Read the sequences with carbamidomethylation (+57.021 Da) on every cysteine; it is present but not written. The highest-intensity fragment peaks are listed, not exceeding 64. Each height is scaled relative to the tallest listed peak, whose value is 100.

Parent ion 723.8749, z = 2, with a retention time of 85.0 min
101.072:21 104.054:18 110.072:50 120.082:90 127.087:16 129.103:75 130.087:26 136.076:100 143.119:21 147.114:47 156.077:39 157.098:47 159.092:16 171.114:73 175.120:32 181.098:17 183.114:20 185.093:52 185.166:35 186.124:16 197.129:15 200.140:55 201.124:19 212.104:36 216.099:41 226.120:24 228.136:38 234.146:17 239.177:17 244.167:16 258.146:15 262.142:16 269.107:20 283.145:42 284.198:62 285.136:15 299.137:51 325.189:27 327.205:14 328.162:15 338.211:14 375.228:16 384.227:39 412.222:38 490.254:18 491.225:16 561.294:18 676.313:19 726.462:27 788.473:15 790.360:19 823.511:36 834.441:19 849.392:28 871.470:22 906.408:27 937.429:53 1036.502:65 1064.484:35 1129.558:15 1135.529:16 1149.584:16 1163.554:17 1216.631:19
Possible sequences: {"VAIVGTGPGGFYTAH": "99%"}
Molecular formula: C67H99N17O19
Mass error: +3.4 ppm
Intensity explained: 34%
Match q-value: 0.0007
Species: Candida albicans
Measured neutral mass: 1445.735 Da
Termini: one end was not made by the enzyme
Residues the ladder does not order: V1-A2, G5-T6, P8-F11, T13-A14
Ion assignments: 110.07 -> immonium H | 120.08 -> immonium F | 136.08 -> immonium Y | 143.12 -> a2+ | 156.08 -> y1+ | 171.11 -> b2+ | 212.10 -> int(GPG) | 216.10 -> int(GTG) | 258.15 -> int(VGT) | 284.20 -> b3+ | 328.16 -> y3+ | 491.23 -> y4+ | 849.39 -> y8+ | 906.41 -> y9+ | 1064.48 -> y11+ | 1163.55 -> y12+

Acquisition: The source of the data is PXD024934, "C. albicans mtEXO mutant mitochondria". Sample: Candida albicans. Isolated mitochondria; filter-aided sample preparation with trypsin digestion on 30 kDa spin filters; LC-MS/MS on an LTQ Orbitrap Elite. Proteins were proteolysed with trypsin. The mass spectrometer used was LTQ Orbitrap Elite, with HCD as the fragmentation method.